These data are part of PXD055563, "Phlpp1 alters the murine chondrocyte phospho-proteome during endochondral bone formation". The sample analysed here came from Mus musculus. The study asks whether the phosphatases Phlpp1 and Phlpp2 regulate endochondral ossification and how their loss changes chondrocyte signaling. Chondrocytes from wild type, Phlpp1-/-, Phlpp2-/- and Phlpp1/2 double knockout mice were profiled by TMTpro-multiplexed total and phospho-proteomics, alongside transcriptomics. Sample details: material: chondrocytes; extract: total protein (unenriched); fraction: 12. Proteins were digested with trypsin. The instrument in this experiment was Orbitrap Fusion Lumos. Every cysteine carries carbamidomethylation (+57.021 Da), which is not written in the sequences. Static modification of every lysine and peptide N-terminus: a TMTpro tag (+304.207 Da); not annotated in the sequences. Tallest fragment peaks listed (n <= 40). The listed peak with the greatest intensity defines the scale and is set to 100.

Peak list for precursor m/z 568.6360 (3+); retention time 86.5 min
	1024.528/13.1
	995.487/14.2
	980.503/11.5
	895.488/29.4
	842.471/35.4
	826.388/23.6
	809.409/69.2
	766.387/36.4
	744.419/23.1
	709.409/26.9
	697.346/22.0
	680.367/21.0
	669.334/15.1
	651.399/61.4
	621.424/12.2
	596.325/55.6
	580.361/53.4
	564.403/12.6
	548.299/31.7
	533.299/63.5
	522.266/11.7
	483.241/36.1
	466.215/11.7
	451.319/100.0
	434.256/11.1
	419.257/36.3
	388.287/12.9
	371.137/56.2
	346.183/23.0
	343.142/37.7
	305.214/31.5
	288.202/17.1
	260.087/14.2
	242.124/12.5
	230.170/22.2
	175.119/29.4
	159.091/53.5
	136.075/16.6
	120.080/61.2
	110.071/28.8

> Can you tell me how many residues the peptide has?
The peptide has 11 residues.

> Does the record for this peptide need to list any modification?
No modifications to list.

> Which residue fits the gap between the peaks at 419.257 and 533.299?
gap=114.042; residue=asparagine (N); residue mass=114.043

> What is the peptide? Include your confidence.
NNFEWILHGNR - very strong

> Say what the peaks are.
175.119 y1, 346.183 y3, 483.241 y4, 242.124 y4^2, 596.325 y5, 709.409 y6, 895.488 y7, 1024.528 y8, 419.257 b1, 533.299 b2, 680.367 b3, 809.409 b4, 995.487 b5, 466.215 y4-NH3, 110.071 imm(H), 120.080 imm(F), 159.091 imm(W), 305.214 intact tag